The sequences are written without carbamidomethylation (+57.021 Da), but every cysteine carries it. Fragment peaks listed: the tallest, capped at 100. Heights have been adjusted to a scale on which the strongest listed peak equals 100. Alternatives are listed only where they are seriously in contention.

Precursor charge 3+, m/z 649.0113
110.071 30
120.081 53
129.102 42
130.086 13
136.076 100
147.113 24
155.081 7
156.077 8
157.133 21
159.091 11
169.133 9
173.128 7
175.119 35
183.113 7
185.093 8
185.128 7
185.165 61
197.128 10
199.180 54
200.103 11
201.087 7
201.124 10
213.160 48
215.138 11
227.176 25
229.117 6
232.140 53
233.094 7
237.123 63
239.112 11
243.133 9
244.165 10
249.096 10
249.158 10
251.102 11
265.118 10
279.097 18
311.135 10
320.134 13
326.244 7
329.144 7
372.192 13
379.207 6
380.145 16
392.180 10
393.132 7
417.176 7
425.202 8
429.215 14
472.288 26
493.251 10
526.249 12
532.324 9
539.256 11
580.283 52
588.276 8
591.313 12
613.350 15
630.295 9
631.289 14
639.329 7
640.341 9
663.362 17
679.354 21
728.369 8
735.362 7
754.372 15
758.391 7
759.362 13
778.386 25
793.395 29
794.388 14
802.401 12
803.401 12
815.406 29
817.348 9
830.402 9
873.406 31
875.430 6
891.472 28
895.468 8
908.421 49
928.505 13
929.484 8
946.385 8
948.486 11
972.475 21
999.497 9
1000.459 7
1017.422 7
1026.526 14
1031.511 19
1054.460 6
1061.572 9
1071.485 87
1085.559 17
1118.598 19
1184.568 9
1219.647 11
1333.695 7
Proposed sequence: VLEAQANTGGIIDMATGKR
Confidence: very strong
Mods: none; Molecular formula: C81H141N25O28S; Monoisotopic mass: 1944.0099 Da; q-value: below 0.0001; Residues the ladder does not order: V1-L2, E3-A6, G10-I11, A15-K18
Fragment assignments:
175.12 → y1
185.17 → a2
213.16 → b2
532.32 → y5
663.36 → y6
758.39 → y15-17^2
778.39 → y7
891.47 → y8
1061.57 → y10
1118.60 → y11
1219.65 → y12
1333.70 → y13

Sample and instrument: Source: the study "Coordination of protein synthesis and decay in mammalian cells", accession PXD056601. The sample under study is from Mus musculus. The enzyme used for digestion was trypsin. Note that the data were acquired on Orbitrap Exploris 480 with HCD fragmentation.